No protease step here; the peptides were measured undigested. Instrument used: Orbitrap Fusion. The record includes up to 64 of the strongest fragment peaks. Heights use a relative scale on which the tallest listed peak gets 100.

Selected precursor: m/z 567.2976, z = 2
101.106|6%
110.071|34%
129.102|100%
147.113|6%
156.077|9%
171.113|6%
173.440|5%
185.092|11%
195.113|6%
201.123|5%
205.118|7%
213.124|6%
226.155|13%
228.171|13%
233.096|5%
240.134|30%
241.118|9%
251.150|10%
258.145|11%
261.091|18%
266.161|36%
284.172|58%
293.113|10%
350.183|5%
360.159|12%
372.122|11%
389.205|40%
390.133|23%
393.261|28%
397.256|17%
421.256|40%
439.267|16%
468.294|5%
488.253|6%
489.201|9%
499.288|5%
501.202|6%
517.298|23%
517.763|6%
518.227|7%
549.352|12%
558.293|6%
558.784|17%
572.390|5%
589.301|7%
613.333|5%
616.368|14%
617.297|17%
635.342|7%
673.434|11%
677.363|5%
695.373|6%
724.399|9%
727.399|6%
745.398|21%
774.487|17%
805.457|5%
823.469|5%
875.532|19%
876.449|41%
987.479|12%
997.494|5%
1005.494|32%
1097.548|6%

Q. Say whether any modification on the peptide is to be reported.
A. No, there is none to report.

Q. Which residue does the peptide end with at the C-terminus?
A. Valine, i.e. V.

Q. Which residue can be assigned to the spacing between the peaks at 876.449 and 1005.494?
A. Observed difference: 129.045. Matching residue: glutamate (E). Residue mass: 129.043.

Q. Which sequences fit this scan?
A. KEMEVKPSSV - 0.99

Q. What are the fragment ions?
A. 101.106 is a1, 205.118 is y2, 240.134 is b2-H2O, 241.118 is b2-NH3, 258.145 is b2, 360.159 is int MEV, 372.122 is int EME-H2O, 389.205 is y4, 390.133 is int EME, 488.253 is int MEVK, 489.201 is int EMEV, 499.288 is y5-H2O, 501.202 is b4-NH3, 517.298 is y5, 518.227 is b4, 558.293 is precursor-H2O^2, 558.784 is precursor-NH3^2, 589.301 is a5, 616.368 is y6, 617.297 is b5, 727.399 is y7-H2O, 745.398 is b6, 876.449 is y8, 987.479 is y9-H2O, 1005.494 is y9
Probably mixed in: GTVTTTGVLRK/2 at m/z 566.84, with 147.113 is y1, 572.390 is y5, 673.434 is y6, 774.487 is y7, 875.532 is y8